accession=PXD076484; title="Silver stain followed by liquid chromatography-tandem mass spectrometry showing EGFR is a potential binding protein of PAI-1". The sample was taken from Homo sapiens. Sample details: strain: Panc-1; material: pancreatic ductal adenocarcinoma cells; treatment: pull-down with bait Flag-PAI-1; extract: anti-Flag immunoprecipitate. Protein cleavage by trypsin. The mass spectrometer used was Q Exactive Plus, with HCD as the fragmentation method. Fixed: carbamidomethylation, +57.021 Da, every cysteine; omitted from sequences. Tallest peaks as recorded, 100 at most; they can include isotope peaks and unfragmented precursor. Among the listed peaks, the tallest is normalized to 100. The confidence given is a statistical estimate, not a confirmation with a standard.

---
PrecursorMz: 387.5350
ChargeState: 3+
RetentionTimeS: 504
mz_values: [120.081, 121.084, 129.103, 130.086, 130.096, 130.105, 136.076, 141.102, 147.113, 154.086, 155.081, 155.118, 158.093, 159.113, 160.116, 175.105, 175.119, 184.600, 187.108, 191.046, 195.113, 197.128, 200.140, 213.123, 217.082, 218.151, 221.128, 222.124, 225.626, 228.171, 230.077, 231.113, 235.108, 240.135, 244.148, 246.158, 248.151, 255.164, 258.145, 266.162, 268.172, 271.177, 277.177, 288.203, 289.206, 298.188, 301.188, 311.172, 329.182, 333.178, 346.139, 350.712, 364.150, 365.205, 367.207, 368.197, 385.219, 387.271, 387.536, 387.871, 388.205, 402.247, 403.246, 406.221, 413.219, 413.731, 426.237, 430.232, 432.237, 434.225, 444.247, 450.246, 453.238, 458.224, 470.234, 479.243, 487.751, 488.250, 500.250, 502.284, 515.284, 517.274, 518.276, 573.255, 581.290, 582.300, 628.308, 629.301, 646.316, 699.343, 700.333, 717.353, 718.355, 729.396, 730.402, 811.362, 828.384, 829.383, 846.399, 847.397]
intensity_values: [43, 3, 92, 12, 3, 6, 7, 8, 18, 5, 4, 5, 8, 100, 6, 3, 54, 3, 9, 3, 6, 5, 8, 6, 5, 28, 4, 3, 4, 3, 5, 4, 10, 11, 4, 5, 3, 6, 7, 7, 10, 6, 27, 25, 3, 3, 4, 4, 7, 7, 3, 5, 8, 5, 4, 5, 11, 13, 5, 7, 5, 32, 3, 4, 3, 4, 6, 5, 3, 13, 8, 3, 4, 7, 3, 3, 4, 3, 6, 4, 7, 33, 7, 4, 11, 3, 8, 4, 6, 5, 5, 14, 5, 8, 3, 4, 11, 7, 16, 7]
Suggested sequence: SVKEAEDNIR, very strong, 99%
Mods: none | Molecular formula: C47H81N15O19 | Monoisotopic mass: 1159.5833 Da | Precursor mass error: -0.1 ppm | Backbone bonds with an ion: 8 of 9 | Taxon: Homo sapiens
Annotation:
- a2, 159.113
- y1, 175.119
- y4, 517.274
- y3, 402.247
- y2, 288.203
- y7, 846.399
- y6, 717.353
- y7-H2O, 828.384
- y3-NH3, 385.219
- b2, 187.108
- y5-H2O, 628.308
- y1-NH3, 158.093
- b4, 444.247
- b5, 515.284
- y7 M+1, 847.397
- KEAE internal, 458.224
- p+++ M+1, 387.871
- KEA internal, 329.182
- b5++, 258.145
- y7-H2O M+1, 829.383
- y4 M+1, 518.276
- y4-NH3, 500.250
- a2 M+1, 160.116
- y2-NH3, 271.177
- y5, 646.316
- b4-H2O, 426.237
- p+++, 387.536
- DN internal, 230.077
- y6-H2O, 699.343
- y6-NH3, 700.333
- y6 M+1, 718.355
- p+++ M+2, 388.205
- KEA-H2O internal, 311.172
- y8++, 487.751
- VK internal, 228.171
- y8++ M+1, 488.250
- y3 M+1, 403.246
- y2 M+1, 289.206
Looks chimeric with: HKTTIFTDAK [z=3] - y1 147.113, y2 218.151, b2 266.162, y3 333.178, b3 367.207, y4 434.225, y5 581.290